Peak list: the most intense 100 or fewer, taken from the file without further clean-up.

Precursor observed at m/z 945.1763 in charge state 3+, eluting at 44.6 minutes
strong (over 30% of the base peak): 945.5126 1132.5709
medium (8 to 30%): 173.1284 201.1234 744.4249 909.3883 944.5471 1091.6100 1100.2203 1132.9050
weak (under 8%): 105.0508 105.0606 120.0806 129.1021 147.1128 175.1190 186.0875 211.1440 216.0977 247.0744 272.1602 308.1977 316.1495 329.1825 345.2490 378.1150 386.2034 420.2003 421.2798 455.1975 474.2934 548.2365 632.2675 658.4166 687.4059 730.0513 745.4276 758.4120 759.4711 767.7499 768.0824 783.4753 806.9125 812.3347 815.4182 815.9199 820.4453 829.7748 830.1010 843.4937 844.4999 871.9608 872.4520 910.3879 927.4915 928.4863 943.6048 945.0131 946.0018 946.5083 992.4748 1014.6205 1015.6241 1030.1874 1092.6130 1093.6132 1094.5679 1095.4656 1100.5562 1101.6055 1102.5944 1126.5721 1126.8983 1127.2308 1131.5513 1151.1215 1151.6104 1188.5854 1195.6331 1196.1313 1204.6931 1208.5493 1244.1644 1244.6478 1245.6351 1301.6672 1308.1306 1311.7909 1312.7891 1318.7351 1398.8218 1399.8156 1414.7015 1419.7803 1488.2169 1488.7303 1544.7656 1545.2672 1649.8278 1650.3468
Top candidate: ISDANMSGNKLLGITNLFTVGNVEVVK
Confidence: 99%
Calculated monoisotopic mass: 2832.5055 Da | Precursor mass error: +0.5 ppm | Cleavages seen: 15 of 26 | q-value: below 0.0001 | From protein: TonB-dependent receptor (Amuc_1684, B2UM58) | Position in protein: 131-157 | Organism: Akkermansia muciniphila | Precursor neutral mass: 2832.507 Da
Fragment ions:
y1	147.11
y3	345.25
y3²⁺	173.13
y4	474.29
y6	687.41
y7	744.42
y8	843.49
y10	1091.61
y11	1204.69
y12	1318.74
y13	1419.78
b2	201.12
b3	316.15
b6	632.27
b11	1131.55
b13	1301.67
b16²⁺	815.42
b17²⁺	871.96
y1-H2O	129.10
b16-NH3²⁺	806.91
internal ITN	329.18
imm. F	120.08
y7 M+1	745.43
b16²⁺ M+1	815.92
y8 M+1	844.50
y10 M+1	1092.61
y10 M+2	1093.61
Likely also present: TVANPPLIFNVNWFRKDKNGNFIWPGYGDNMR [z=4] - y1 175.12, b3 272.16, b4 386.20, y3 420.20, y7 812.33, y8 909.39, y9 1095.47, y10 1208.55

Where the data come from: This sample is of Akkermansia muciniphila ATCC BAA-835 origin. Sample conditions: strain: MucT (ATCC BAA-835); material: cells; medium: basal medium; treatment: vehicle control; time: 21 h. Digestion of the proteins employed trypsin. Mass spectrometer: Orbitrap Exploris 480. Fragmentation method: HCD.